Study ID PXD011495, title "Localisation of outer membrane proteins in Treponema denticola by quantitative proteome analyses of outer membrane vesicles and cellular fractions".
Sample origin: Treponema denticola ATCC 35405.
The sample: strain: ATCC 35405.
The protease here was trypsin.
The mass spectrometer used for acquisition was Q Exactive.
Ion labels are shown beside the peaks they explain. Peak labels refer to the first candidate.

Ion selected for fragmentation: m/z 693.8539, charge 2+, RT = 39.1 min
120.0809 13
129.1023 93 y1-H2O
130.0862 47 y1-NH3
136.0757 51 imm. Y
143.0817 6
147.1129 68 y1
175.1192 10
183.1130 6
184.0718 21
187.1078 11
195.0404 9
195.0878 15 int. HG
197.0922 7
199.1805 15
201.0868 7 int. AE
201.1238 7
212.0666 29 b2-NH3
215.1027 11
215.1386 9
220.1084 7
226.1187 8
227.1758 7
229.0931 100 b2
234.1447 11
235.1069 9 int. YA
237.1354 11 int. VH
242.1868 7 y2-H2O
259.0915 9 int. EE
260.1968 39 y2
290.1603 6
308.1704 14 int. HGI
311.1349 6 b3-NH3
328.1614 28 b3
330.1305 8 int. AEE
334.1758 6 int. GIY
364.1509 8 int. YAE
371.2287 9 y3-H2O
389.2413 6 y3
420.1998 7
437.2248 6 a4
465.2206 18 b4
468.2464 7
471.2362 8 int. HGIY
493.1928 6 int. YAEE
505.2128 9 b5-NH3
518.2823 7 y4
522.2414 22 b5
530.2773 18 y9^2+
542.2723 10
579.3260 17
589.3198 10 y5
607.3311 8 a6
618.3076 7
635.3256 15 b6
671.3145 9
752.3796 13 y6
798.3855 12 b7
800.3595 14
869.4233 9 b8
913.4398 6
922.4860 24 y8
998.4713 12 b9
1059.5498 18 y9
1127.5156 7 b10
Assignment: NNVHGIYAEELK
Est. probability: 99%
Mods: none
Calculated monoisotopic mass: 1385.6939 Da
Cleavages seen: 10 of 11
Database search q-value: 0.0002
Protein: Glycine reductase complex protein GrdD (grdD, Q73R52)
Protein's organism: Treponema denticola
Order not shown by the fragments: none